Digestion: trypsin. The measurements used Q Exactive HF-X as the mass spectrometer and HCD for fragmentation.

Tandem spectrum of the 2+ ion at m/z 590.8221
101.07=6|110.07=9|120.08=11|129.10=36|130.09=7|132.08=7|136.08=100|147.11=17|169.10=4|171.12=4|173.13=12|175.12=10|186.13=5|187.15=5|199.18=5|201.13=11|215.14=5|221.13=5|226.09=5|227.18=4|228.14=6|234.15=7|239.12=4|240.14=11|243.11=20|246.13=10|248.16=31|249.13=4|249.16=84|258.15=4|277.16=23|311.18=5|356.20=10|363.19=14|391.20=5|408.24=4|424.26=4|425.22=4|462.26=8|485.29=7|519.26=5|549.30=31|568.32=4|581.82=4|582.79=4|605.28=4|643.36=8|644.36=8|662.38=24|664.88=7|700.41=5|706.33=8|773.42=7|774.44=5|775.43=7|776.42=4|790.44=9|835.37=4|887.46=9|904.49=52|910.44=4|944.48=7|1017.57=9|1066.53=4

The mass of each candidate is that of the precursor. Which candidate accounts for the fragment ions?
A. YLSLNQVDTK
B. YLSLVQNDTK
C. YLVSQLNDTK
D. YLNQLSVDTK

Select D (YLNQLSVDTK). For the b and y ions, the match counts are 7 for A, 7 for B, 6 for C and 12 for D.

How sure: 99%
Peak annotations: 136.08 = Y immonium, 249.16 = a(2), 904.49 = y(8), 129.10 = y(1)-H2O, 248.16 = y(2), 549.30 = y(5), 662.38 = y(6), 277.16 = b(2), 243.11 = int NQ, 147.11 = y(1), 363.19 = y(3), 173.13 = int LS-CO, 201.13 = int LS, 356.20 = int LNQ, 790.44 = y(7), 1017.57 = y(9), 887.46 = y(8)-NH3, 644.36 = y(6)-H2O, 462.26 = y(4), 130.09 = y(1)-NH3, 773.42 = y(7)-NH3, 101.07 = Q immonium, 228.14 = int LN, 391.20 = b(3), 519.26 = b(4), 581.82 = precursor-H2O(2+)